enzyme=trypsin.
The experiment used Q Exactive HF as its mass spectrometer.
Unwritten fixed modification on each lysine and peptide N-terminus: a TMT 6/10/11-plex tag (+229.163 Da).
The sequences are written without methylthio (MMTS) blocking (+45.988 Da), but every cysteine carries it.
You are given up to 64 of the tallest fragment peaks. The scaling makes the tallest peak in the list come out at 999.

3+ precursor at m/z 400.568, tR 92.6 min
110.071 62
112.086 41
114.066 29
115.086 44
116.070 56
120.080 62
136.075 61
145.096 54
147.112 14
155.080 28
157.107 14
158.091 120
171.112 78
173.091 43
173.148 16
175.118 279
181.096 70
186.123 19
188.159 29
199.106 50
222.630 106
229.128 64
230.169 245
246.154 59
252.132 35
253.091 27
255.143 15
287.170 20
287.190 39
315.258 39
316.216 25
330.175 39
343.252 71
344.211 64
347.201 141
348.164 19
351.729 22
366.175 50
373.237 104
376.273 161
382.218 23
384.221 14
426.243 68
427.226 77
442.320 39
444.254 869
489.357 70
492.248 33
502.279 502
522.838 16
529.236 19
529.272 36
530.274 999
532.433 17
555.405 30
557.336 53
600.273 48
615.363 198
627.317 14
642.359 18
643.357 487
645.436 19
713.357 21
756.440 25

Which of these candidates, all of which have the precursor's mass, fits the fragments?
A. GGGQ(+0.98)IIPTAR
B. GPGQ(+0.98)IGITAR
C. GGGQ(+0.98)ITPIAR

Option A.

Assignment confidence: very strong, 98%
Matched peaks: 112.086 immonium R-NH3; 145.096 int. TA-CO; 155.080 int. TA-H2O; 157.107 y1-H2O; 158.091 y1-NH3; 171.112 int. PT-CO; 173.091 int. TA; 175.118 y1; 181.096 int. PT-H2O; 199.106 int. PT; 222.630 y4^2; 229.128 y2-NH3; 230.169 whole tag; 246.154 y2; 287.190 b1; 316.216 a2; 330.175 y3-NH3; 344.211 b2; 347.201 y3; 373.237 a3; 426.243 y4-H2O; 427.226 y4-NH3; 444.254 y4; 502.279 a4; 530.274 b4; 557.336 y5; 615.363 a5; 643.357 b5; 756.440 b6